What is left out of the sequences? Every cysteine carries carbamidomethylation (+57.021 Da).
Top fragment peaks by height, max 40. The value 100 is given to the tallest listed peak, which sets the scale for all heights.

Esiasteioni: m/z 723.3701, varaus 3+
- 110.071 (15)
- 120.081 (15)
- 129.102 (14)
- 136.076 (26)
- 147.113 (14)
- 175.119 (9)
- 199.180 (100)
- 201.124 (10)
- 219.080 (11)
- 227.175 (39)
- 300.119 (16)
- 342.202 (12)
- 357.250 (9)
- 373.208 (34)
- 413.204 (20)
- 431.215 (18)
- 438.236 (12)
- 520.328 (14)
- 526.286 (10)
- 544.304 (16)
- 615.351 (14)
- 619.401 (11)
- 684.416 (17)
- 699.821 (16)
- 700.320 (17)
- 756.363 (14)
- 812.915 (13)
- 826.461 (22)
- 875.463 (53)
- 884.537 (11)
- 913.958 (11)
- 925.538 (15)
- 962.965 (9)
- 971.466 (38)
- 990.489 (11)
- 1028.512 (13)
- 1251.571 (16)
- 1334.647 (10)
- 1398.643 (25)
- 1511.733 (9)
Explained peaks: 147.113 -> y1; 373.208 -> y3; 615.351 -> y6; 875.463 -> y8; 438.236 -> y8²⁺; 990.489 -> y9; 1251.571 -> y11; 1398.643 -> y12; 699.821 -> y12²⁺; 1511.733 -> y13; 756.363 -> y13²⁺; 812.915 -> y14²⁺; 913.958 -> y16²⁺; 971.466 -> y17²⁺; 227.175 -> b2; 342.202 -> b3; 544.304 -> b5; 129.102 -> y1-H2O; 1334.647 -> y12-CH4SO; 526.286 -> b5-H2O; 199.180 -> a2; 431.215 -> int(LDTT); 120.081 -> immonium F; 136.076 -> immonium Y; 700.320 -> y12²⁺ isotope
Best hit: LLDTTLIFNM(ox)DPYGGKPEK
Posterior probability: 99%
Theoretical neutral mass: 2167.0871 Da | Precursor mass error: +0.6 ppm | Explained intensity: 73% | Bond coverage: 11 of 18 | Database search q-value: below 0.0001 | Measured neutral mass: 2167.088 Da | Stretches of unproven order: N9-M10, P12-Y13, G14-K16, P17-E18

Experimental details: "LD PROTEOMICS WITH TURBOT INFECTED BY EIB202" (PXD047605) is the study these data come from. This one is from Scophthalmus maximus. Experimental condition: material: liver lipid droplets; time: 48 hours post-injection; treatment: PBS injection (control). Digested with trypsin. Fragmentation was carried out by HCD, with Q Exactive HF as the instrument.